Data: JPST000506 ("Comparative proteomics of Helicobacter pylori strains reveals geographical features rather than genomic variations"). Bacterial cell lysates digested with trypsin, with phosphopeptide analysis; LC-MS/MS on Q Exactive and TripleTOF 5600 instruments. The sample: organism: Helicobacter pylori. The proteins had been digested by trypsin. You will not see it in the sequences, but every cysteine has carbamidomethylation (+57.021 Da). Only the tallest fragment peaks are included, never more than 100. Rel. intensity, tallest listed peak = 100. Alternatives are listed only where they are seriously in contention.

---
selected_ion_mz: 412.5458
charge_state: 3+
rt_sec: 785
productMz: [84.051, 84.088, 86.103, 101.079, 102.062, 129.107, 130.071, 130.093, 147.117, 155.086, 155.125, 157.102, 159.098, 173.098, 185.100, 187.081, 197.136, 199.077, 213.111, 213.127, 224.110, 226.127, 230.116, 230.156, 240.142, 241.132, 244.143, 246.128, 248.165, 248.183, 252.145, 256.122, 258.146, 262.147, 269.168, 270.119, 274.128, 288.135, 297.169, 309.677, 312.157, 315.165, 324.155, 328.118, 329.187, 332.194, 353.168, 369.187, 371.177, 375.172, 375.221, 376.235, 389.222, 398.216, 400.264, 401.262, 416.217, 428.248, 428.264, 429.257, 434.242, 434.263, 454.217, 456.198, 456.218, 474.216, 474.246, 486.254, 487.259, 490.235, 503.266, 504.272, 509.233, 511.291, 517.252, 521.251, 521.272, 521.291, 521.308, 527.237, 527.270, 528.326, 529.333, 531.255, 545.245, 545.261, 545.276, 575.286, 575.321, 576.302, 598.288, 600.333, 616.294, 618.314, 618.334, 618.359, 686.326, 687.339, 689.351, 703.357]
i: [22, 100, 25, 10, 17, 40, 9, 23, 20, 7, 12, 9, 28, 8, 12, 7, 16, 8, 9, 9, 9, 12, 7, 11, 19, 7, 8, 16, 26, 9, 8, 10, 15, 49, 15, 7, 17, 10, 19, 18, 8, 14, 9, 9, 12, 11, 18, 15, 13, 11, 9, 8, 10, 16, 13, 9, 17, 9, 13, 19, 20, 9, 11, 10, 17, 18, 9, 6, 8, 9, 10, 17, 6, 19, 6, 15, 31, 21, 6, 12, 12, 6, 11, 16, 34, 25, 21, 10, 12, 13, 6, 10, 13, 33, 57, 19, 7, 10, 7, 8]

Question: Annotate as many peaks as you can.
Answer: 147.117 [y1 +K]; 262.147 [y2 +D]; 375.221 [y3 +L]; 618.314 [y5 +EN]; 258.146 [b2 +EK]; 504.272 [b4 +VF]; 618.334 [b5 +N]; 309.677 [b5(2+)]; 545.261 [b9(2+)]; 545.276 [y9-NH3(2+)]; 240.142 [b2-H2O]; 486.254 [b4-H2O]; 487.259 [b4-NH3]; 600.333 [b5-H2O]; 230.156 [a2]; 490.235 [internal-VFNE]

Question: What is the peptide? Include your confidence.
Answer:
- EKVFNENLDK - 99%

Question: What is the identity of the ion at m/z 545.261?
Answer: m/z 545.261 represents b9(2+), namely the first 9 residues (EKVFNENLD), charge 2+.